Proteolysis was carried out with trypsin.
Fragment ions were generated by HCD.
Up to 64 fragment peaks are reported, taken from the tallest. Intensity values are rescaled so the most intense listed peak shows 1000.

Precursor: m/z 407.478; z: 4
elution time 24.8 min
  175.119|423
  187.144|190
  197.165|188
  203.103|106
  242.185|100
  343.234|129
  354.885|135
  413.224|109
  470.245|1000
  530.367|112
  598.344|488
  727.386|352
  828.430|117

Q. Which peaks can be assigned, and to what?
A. [(175.119, "y1"), (242.185, "b2"), (343.234, "b3"), (413.224, "y3"), (470.245, "y4"), (598.344, "y5"), (727.386, "y6"), (828.430, "y7")]

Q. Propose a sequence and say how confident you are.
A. KITIGQASTEKGHTR
How sure: 0.99
Competing matches: none close

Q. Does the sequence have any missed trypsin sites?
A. After K1 and K11; 2 in total.

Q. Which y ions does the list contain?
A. y1, y3, y4, y5, y6 and y7.

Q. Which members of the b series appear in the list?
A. b2 and b3.

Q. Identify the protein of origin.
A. C-1-tetrahydrofolate synthase, cytoplasmic (MTHFD1, A0A9L0SVF2), residues 543 to 557.